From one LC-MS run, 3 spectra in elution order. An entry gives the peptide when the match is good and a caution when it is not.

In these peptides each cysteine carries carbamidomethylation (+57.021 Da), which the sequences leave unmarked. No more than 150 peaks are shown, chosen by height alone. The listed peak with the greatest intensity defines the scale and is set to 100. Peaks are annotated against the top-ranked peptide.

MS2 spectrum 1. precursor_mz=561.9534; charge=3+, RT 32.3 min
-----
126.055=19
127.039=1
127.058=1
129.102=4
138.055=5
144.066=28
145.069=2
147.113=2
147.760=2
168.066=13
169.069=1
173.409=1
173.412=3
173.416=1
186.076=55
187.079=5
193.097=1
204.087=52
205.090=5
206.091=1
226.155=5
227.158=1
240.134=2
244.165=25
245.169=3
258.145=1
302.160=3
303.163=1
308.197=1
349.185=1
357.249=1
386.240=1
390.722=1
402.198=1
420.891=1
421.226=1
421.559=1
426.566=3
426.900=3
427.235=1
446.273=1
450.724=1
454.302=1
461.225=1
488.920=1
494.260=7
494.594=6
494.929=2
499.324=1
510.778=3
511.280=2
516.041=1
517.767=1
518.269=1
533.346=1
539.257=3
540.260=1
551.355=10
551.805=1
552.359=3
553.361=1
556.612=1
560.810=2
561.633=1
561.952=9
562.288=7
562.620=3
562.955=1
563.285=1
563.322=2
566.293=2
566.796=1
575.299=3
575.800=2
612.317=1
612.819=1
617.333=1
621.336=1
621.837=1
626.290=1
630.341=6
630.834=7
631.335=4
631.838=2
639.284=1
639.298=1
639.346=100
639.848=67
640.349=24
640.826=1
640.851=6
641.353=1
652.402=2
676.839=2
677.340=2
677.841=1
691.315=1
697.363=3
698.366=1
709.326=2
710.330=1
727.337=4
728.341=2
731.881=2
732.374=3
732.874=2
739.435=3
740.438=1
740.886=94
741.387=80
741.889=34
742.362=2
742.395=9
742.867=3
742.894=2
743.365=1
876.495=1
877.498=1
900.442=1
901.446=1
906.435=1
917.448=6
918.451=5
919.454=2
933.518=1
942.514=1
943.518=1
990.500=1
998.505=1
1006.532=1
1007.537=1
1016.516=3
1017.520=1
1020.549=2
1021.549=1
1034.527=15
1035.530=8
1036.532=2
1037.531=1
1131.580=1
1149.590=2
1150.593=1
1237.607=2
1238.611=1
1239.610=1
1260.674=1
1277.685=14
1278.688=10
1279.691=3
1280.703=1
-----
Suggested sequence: unassigned

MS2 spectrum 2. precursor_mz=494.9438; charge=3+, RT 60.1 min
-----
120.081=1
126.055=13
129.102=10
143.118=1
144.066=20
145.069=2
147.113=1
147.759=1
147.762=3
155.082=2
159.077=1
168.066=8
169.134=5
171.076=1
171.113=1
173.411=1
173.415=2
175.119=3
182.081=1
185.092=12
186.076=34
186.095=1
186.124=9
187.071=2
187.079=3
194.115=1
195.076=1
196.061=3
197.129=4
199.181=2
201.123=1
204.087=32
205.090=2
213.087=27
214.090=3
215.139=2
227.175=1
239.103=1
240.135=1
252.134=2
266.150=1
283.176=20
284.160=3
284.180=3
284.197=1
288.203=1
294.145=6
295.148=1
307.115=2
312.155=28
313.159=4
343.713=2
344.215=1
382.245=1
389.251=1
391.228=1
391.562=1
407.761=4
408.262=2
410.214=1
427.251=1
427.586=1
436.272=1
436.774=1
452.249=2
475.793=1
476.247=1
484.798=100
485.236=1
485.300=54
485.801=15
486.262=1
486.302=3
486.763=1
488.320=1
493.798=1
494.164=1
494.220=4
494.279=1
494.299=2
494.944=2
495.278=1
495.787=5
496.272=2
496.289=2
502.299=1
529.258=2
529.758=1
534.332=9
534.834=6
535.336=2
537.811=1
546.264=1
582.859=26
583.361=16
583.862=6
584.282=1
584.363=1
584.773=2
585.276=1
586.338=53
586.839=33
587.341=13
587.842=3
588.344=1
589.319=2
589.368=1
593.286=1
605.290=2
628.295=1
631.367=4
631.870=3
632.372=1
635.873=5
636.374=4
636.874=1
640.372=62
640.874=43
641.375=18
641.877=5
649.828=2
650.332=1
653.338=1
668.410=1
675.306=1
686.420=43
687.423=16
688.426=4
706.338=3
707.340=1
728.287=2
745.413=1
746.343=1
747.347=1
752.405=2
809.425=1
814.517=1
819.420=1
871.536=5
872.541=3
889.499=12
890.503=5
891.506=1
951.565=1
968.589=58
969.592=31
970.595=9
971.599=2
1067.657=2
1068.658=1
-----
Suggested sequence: not identified

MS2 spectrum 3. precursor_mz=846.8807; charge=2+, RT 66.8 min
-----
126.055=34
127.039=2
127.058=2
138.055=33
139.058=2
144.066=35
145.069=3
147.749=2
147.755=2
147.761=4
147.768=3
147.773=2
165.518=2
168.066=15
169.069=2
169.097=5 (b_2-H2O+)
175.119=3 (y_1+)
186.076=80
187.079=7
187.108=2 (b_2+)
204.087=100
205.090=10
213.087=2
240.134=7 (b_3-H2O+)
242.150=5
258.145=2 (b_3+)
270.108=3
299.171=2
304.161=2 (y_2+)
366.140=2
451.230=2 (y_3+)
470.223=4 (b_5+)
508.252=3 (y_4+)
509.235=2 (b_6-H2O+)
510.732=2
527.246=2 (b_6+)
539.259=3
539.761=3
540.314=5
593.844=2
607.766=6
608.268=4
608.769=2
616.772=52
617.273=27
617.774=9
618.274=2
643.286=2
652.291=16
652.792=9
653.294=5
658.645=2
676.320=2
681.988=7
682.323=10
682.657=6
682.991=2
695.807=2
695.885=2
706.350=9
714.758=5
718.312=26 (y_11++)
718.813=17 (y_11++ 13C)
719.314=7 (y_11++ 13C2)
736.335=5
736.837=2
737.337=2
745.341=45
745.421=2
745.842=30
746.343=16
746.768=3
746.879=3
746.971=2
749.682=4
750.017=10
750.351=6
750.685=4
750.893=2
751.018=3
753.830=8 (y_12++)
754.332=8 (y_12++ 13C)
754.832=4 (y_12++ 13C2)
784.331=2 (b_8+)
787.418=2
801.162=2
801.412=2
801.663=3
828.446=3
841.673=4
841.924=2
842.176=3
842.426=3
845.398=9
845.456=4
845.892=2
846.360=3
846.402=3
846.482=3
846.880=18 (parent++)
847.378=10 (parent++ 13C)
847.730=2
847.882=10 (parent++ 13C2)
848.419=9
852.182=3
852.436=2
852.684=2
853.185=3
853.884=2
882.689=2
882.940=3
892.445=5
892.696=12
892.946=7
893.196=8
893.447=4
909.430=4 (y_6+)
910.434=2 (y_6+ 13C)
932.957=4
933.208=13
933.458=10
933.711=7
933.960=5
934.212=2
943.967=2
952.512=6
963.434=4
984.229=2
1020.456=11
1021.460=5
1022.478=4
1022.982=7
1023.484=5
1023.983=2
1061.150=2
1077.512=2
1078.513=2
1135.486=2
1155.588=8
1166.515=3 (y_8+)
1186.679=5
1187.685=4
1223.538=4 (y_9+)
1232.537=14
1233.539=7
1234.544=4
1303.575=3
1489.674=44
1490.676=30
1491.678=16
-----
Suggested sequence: VSAPDGPCPT[HexNAc]GFER (40%); else other (60%)

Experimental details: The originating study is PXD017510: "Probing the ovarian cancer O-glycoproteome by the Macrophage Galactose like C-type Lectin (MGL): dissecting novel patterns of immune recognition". Sample species: Homo sapiens. Cell lysate or neuraminidase-treated conditioned medium digested with trypsin, C18 cleanup, neuraminidase, VVA lectin weak affinity chromatography enrichment of Tn glycopeptides, StageTip desalting; nanoLC Orbitrap Fusion with top-5 HCD and ETD fragmentation. Sample conditions: strain: SKOV-3; material: total cell lysate; genotype: COSMC knockout (SimpleCell); medium: McCoy's 5a with 10% fetal calf serum; health: ovarian cancer; extract: VVA lectin weak affinity chromatography Tn-glycopeptide enrichment. Cleavage enzyme: trypsin. Data were collected with HCD fragmentation on Orbitrap Fusion.